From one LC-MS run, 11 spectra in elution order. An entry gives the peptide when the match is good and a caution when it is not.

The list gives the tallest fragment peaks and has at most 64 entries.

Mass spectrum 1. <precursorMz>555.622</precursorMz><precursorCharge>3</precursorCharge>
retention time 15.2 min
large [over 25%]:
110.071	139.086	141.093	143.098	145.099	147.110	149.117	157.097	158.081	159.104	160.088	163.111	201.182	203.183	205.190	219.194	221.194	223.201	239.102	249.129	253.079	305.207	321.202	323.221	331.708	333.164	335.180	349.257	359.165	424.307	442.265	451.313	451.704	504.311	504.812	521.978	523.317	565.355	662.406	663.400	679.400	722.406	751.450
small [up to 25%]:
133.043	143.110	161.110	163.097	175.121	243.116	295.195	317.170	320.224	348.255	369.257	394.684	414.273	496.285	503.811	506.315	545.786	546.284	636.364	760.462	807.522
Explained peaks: 451.313 [y1]; 662.406 [y3]; 305.207 [tag ion]; 442.265 [b1]; 110.071 [H immonium]; 451.704 [b5(2+)]; 331.708 [y3(2+)]; 359.165 [b3(2+)]; 565.355 [y2]; 394.684 [b4(2+)]; 414.273 [a1]; 133.043 [C(cam) immonium]
Leading candidate: [iTRAQ8plex]-HN[Deamidated]C[Carbamidomethyl]ANTPNK[iTRAQ8plex]
How sure: 95%
Other possibilities: none

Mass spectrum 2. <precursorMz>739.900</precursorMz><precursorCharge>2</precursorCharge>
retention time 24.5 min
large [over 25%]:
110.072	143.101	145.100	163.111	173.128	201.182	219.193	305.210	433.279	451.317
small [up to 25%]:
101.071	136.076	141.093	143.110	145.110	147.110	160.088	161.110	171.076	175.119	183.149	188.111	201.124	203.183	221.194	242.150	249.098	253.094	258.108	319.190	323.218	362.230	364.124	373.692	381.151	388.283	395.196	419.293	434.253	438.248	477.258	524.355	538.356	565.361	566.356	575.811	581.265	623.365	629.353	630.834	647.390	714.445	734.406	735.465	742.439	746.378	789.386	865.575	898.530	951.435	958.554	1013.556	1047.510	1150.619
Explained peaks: 110.072 [H immonium]; 451.317 [y1]; 173.128 [a2]; 898.530 [y5]; 565.361 [y2]; 575.811 [y7(2+)]; 735.465 [y4]; 1013.556 [y6]; 101.071 [Q immonium]; 581.265 [b5]; 201.124 [b2]; 136.076 [Y immonium]; 630.834 [y8-H2O(2+)]; 1150.619 [y7]; 381.151 [int. QHD]
Leading candidate: SIQHDYGINK[iTRAQ8plex]
How sure: 99%
Other possibilities: none

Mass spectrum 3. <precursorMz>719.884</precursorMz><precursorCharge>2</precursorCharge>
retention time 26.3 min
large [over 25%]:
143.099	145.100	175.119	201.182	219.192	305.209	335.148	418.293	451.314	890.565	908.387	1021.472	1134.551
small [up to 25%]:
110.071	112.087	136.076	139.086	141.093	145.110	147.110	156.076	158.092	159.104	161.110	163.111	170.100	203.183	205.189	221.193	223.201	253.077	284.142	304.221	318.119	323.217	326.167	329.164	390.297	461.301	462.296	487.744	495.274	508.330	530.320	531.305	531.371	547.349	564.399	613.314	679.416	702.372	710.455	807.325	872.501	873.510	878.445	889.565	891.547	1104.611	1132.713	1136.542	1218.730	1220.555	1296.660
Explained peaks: 335.148 [y2]; 418.293 [b1]; 1021.472 [y8]; 305.209 [tag ion]; 175.119 [y1]; 908.387 [y7]; 390.297 [a1]; 531.371 [b2]; 1104.611 [b7]; 158.092 [y1-NH3]; 318.119 [y2-NH3]; 807.325 [y6]; 112.087 [R-NH3 immonium]
Leading candidate: [iTRAQ8plex]-IITTQQDC[Carbamidomethyl]R
How sure: 98%
Other possibilities: none

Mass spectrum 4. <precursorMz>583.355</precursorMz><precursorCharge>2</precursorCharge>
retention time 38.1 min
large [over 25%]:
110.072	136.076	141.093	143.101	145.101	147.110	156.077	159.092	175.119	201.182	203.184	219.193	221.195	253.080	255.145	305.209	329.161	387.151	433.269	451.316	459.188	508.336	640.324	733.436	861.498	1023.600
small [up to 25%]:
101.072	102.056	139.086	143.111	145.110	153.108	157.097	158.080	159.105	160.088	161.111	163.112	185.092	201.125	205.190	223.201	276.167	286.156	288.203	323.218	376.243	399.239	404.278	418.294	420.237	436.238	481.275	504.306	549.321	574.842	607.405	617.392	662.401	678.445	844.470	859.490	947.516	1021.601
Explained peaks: 175.119 [y1]; 433.269 [b1]; 733.436 [y6]; 617.392 [b3]; 574.842 [precursor-NH3(2+)]; 662.401 [y5]; 504.306 [b2]; 549.321 [y4]; 436.238 [y3]; 101.072 [Q immonium]
Leading candidate: [iTRAQ8plex]-QALLFNR
How sure: 70%
Other possibilities: none

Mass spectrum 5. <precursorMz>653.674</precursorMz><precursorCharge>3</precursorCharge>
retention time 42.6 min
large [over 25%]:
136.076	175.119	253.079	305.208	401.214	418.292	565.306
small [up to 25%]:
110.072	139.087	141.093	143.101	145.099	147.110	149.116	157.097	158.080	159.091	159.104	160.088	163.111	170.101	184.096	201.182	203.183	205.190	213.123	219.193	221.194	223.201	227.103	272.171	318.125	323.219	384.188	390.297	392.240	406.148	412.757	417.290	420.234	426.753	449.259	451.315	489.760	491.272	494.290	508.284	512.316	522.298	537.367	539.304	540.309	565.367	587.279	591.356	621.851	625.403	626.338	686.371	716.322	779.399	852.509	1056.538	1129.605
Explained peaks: 401.214 [y3]; 175.119 [y1]; 565.306 [b6(2+)]; 136.076 [Y immonium]; 779.399 [b10(2+)]; 716.322 [y6]; 426.753 [b4(2+)]; 508.284 [b5(2+)]; 686.371 [b8(2+)]; 591.356 [b2-NH3]; 384.188 [y3-NH3]; 1129.605 [b6]; 621.851 [b7(2+)]; 587.279 [y5]; 852.509 [b4]
Leading candidate: [iTRAQ8plex]-RFPFYNIEADPER selected as M+1
How sure: 99%
Other possibilities: none

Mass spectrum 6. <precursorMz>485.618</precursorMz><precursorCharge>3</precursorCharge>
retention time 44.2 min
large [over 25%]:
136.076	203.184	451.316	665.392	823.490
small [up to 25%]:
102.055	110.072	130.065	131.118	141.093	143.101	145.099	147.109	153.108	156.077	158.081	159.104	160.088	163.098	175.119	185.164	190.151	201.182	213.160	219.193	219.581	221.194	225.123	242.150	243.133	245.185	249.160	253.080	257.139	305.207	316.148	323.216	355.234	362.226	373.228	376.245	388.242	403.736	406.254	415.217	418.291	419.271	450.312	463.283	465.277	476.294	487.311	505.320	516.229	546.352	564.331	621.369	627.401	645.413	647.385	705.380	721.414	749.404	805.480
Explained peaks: 451.316 [y1]; 136.076 [Y immonium]; 185.164 [a2]; 213.160 [b2]; 102.055 [E immonium]; 415.217 [b4]
Leading candidate: IVSDLEAYIK[iTRAQ8plex]
How sure: 30%
Other possibilities: none

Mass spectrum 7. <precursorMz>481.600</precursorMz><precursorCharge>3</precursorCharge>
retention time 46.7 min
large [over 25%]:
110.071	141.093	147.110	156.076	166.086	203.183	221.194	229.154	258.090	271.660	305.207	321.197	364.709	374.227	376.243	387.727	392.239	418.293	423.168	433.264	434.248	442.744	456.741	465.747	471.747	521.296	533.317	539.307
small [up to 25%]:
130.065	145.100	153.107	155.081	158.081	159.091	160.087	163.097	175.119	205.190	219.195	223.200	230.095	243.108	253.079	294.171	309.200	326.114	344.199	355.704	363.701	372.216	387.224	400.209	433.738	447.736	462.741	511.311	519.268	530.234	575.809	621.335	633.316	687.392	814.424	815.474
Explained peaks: 434.248 [b1]; 156.076 [y1]; 533.317 [b2]; 110.071 [H immonium]; 159.091 [W immonium]; 243.108 [y2]; 687.392 [b4]; 530.234 [y4]
Leading candidate: [iTRAQ8plex]-EVPGILWTSH
How sure: 65%
Other possibilities: none

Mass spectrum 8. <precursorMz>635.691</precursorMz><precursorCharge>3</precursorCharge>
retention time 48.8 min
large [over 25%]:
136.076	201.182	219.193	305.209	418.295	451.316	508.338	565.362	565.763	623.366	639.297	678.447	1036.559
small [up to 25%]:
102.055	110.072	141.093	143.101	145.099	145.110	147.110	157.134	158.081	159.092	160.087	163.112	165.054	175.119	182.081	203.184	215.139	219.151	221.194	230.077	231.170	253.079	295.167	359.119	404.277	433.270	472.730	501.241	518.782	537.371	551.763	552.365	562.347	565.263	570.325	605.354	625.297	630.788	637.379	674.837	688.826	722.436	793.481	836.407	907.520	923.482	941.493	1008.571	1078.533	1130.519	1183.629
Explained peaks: 623.366 [y3]; 451.316 [y1]; 418.295 [b1]; 508.338 [y2]; 565.362 [b2]; 1036.559 [b6]; 678.447 [b3]; 305.209 [tag ion]; 722.436 [y4]; 907.520 [b5]; 102.055 [E immonium]; 793.481 [b4]; 359.119 [int. N[Deamidated]NE]; 1183.629 [b7]; 605.354 [y3-H2O]; 537.371 [a2]
Leading candidate: [iTRAQ8plex]-LFIN[Deamidated]NEFVDGK[iTRAQ8plex]
How sure: 85%
Other possibilities: [iTRAQ8plex]-LFINN[Deamidated]EFVDGK[iTRAQ8plex] 15%
These differ only in where the modification sits.

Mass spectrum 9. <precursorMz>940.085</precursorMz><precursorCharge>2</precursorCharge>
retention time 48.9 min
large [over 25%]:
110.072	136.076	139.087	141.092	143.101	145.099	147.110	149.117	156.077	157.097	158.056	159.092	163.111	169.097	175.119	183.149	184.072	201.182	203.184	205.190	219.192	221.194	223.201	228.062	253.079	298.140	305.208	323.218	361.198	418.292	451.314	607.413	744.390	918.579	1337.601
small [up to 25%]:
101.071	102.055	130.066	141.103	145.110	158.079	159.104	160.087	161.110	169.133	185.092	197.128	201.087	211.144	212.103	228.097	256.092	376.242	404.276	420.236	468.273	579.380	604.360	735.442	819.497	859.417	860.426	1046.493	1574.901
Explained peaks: 175.119 [y1]; 607.413 [y2]; 418.292 [b1]; 735.442 [b4]; 819.497 [y4]
Leading candidate: [iTRAQ8plex]-LSMVIVLPN[Deamidated]K[iTRAQ8plex]R
How sure: 60%
Other possibilities: none

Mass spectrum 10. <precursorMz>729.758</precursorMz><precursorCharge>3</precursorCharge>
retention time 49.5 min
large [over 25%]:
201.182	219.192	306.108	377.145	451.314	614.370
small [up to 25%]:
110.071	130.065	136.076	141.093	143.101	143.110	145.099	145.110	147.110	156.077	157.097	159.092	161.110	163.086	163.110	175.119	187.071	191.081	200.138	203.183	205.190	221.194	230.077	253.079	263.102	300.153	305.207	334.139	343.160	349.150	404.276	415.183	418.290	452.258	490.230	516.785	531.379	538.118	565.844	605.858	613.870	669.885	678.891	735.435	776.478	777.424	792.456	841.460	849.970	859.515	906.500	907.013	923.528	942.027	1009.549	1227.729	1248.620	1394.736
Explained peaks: 614.370 [y8(2+)]; 451.314 [y1]; 678.891 [y9(2+)]; 849.970 [y12(2+)]; 792.456 [y11(2+)]; 1227.729 [y8]; 343.160 [int. LDN]; 906.500 [y13(2+)]; 605.858 [y8-NH3(2+)]; 669.885 [y9-H2O(2+)]; 776.478 [y4]; 735.435 [y10(2+)]; 841.460 [y12-NH3(2+)]; 565.844 [y7(2+)]; 1394.736 [b10-NH3]; 452.258 [int. PPTR]
Leading candidate: [iTRAQ8plex]-ALDNIEPPTRPLDK[iTRAQ8plex]
How sure: 99%
Other possibilities: none

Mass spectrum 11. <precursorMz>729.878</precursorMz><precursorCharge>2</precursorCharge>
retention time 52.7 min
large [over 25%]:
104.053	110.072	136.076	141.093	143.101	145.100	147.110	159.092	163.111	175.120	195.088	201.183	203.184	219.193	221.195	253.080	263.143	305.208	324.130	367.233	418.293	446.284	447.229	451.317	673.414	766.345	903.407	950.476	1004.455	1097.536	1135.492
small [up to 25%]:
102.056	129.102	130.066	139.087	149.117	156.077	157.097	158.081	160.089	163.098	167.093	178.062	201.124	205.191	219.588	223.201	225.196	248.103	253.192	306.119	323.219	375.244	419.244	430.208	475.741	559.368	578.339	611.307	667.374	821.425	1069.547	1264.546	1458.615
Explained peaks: 950.476 [b6]; 104.053 [M immonium]; 305.208 [tag ion]; 263.143 [y2]; 1097.536 [b7]; 821.425 [b5]; 102.056 [E immonium]; 1069.547 [a7]; 578.339 [b3]
Leading candidate: [iTRAQ8plex]-TTAENEFVML
How sure: 70%
Other possibilities: none

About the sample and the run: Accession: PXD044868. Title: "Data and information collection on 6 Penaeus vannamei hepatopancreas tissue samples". Taxon: Penaeus vannamei. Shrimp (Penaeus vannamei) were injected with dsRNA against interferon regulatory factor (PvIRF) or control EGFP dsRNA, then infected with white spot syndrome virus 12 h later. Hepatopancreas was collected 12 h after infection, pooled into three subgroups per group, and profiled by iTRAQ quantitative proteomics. Recorded for this sample: material: hepatopancreas; treatment: white spot syndrome virus infection; time: 12 h post infection. Proteins were cut into peptides with trypsin. The instrument in this experiment was Q Exactive HF.